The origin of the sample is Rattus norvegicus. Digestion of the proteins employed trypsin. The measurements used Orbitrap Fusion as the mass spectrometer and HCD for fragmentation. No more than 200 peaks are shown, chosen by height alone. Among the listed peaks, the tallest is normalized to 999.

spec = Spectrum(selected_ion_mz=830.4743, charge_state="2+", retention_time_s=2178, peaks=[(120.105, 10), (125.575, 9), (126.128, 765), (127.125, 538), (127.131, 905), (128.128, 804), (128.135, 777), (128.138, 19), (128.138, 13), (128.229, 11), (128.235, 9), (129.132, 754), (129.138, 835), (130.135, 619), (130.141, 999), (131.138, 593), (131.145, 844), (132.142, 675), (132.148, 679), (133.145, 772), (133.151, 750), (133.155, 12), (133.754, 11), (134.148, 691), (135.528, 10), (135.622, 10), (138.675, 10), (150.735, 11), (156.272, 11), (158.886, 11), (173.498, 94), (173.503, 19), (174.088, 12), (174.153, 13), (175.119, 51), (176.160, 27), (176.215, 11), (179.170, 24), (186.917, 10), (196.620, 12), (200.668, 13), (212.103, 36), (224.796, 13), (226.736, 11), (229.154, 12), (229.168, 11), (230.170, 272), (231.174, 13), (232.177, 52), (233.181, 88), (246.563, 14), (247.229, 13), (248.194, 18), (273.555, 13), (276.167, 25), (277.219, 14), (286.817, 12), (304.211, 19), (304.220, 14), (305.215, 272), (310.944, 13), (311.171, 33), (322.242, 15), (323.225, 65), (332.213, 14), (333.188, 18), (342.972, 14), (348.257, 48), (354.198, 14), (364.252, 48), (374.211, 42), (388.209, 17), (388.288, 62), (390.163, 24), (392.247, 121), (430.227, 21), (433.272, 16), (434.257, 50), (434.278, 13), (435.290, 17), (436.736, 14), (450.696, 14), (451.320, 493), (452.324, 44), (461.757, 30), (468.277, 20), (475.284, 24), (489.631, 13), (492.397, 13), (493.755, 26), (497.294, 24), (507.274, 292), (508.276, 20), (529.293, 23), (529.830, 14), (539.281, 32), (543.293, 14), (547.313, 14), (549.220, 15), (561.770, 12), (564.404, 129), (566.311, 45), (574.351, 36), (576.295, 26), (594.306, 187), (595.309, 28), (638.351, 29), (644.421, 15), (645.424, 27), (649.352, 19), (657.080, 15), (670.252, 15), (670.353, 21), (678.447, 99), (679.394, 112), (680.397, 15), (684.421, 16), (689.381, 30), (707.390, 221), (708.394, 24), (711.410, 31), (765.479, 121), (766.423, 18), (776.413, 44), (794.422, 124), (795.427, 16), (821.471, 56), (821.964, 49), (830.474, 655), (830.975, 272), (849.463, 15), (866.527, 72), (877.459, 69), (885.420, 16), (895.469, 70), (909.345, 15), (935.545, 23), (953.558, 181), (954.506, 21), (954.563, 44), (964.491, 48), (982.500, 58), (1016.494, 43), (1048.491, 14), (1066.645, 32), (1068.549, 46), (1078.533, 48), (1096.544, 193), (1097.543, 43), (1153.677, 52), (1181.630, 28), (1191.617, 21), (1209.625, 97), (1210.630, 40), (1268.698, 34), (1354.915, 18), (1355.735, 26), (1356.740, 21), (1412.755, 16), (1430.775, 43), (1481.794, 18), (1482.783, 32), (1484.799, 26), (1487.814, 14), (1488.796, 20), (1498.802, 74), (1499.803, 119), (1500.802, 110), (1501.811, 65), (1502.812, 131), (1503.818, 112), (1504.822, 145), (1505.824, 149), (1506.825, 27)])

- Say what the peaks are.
    451.320 y1 +K(+304.21)
  564.404 y2 +I
  678.447 y3 +N
  765.479 y4 +S
  866.527 y5 +T
  953.558 y6 +S
  1066.645 y7 +I
  1153.677 y8 +S
  1268.698 y9 +D
  392.247 b1 +(+304.21)-S
  507.274 b2 +D
  594.306 b3 +S
  707.390 b4 +I
  794.422 b5 +S
  895.469 b6 +T
  982.500 b7 +S
  1096.544 b8 +N
  1209.625 b9 +I
  935.545 y6-H2O
  468.277 y6-H2O^2
  576.295 b3-H2O
  689.381 b4-H2O
  776.413 b5-H2O
  877.459 b6-H2O
  964.491 b7-H2O
  1078.533 b8-H2O
  1191.617 b9-H2O
  364.252 a1
  566.311 a3
  679.394 a4
  766.423 a5
  954.506 a7
  1068.549 a8
  1181.630 a9
  821.471 parent-H2O^2
  830.474 parent^2
  390.163 internal STSN
  305.215 tag ion
  126.128 reporter
  127.125 reporter
  127.131 reporter
  128.128 reporter
  128.135 reporter
  128.138 reporter
  128.138 reporter
  129.132 reporter
  129.138 reporter
  130.135 reporter
  130.141 reporter
  131.138 reporter
  131.145 reporter
  132.142 reporter
  132.148 reporter
  133.145 reporter
  133.151 reporter
  133.155 reporter
  134.148 reporter
  452.324 y1 isotope
  508.276 b2 isotope
  595.309 b3 isotope
  680.397 a4 isotope
  708.394 b4 isotope
  795.427 b5 isotope
  830.975 parent^2 isotope
  954.563 y6 isotope
  1097.543 b8 isotope
  1210.630 b9 isotope

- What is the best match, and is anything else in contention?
  (+304.21)-SDSISTSNIK(+304.21)
Reliability: 99%

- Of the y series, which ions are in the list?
  y1, y2, y3, y4, y5, y6, y7, y8 and y9.

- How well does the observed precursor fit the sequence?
  The calculated m/z equals 830.4741; accordingly, the error equals +0.3 ppm.

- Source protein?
  Nuclear cap-binding protein subunit 3 (Ncbp3, D3ZXL5), residues 437 to 446.